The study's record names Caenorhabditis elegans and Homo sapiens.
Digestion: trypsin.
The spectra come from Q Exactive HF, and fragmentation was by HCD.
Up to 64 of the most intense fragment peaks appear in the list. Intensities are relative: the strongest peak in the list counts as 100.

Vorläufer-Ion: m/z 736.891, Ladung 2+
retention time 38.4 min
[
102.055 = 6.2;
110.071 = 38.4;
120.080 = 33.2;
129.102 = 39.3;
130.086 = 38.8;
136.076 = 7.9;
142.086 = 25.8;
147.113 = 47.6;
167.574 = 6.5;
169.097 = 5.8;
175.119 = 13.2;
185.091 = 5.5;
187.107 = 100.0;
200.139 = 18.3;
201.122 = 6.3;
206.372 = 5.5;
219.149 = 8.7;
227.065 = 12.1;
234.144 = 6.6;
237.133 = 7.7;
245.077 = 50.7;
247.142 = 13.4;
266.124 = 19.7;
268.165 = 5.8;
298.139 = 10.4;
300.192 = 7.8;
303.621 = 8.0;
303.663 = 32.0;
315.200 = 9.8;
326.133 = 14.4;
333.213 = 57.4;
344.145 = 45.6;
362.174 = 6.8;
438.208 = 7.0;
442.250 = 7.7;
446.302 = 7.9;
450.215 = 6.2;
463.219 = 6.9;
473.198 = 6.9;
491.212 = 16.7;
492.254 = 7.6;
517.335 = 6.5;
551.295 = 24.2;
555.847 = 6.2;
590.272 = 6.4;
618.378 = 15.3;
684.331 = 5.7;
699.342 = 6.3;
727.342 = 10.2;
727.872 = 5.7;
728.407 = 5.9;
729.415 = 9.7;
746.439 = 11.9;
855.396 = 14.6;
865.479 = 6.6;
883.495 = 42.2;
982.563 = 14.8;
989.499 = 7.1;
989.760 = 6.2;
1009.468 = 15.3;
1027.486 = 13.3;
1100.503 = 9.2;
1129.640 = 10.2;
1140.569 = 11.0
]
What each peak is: 147.113: y(1); 333.213: y(2); 446.302: y(3); 517.335: y(4); 618.378: y(5); 746.439: y(6); 883.495: y(7); 442.250: y(7) 2+; 982.563: y(8); 1129.640: y(9); 245.077: b(2); 344.145: b(3); 491.212: b(4); 590.272: b(5); 727.342: b(6); 855.396: b(7); 1027.486: b(9); 1140.569: b(10); 129.102: y(1)-H2O; 130.086: y(1)-NH3; 315.200: y(2)-H2O; 729.415: y(6)-NH3; 865.479: y(7)-H2O; 227.065: b(2)-H2O; 326.133: b(3)-H2O; 473.198: b(4)-H2O; 1009.468: b(9)-H2O; 102.055: a(1); 463.219: a(4); 699.342: a(6); 727.872: prec-H2O 2+; 219.149: int VF-CO; 237.133: int VH; 247.142: int VF; 266.124: int HQ; 300.192: int IK(+58.01); 438.208: int HQTA; 110.071: immonium H; 120.080: immonium F
Proposed peptides:
1. EDVFVHQTAIK(+58.01)K (75%)
2. something else (25%)
Observed mass: 1471.767 Da